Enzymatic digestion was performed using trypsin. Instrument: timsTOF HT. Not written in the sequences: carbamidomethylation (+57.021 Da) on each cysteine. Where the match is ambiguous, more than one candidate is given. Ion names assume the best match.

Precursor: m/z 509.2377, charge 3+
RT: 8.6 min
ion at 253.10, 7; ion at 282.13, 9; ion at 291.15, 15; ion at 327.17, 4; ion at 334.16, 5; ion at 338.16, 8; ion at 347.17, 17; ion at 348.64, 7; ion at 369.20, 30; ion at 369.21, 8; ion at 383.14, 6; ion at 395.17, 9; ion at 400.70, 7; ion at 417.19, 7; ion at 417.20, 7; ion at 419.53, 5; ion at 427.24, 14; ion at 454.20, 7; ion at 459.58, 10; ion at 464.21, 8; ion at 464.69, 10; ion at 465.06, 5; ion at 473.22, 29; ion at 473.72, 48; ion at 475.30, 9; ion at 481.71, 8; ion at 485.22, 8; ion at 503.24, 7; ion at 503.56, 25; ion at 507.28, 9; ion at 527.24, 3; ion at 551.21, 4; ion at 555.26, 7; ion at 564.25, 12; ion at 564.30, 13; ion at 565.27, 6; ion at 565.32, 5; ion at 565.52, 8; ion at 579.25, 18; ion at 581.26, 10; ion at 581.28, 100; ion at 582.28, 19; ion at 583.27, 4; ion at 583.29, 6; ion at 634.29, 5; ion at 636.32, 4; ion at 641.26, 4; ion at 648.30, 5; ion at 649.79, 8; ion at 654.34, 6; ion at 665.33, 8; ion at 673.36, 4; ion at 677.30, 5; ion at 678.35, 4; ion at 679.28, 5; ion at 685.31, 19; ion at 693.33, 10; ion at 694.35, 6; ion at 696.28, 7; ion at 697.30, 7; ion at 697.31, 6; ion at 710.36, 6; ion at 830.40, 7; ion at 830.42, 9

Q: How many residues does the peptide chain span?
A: It contains 13 residues.

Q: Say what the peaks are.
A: 369.20 [y3 +HGR], 581.28 [y5 +PD], 417.19 [y7²⁺ +HD], 481.71 [y8²⁺ +E], 685.31 [y11²⁺ +NRH], 427.24 [b4], 564.30 [b5 +H], 693.33 [b6 +E], 347.17 [b6²⁺], 830.40 [b7 +H], 473.22 [b8²⁺ +D], 579.25 [b10²⁺ +PD], 564.25 [y5-NH3], 679.28 [y6-NH3], 464.21 [b8-H2O²⁺], 503.24 [precursor-H2O³⁺], 503.56 [precursor-NH3³⁺]

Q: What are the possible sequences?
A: GVNRHEHDPDHGR (99%)

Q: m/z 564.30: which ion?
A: The ion b5 accounts for m/z 564.30: the first 5 residues (GVNRH), charge 1+.

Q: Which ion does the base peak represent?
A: Peak at m/z 581.28, assigned y5: the last 5 residues (PDHGR), charge 1+.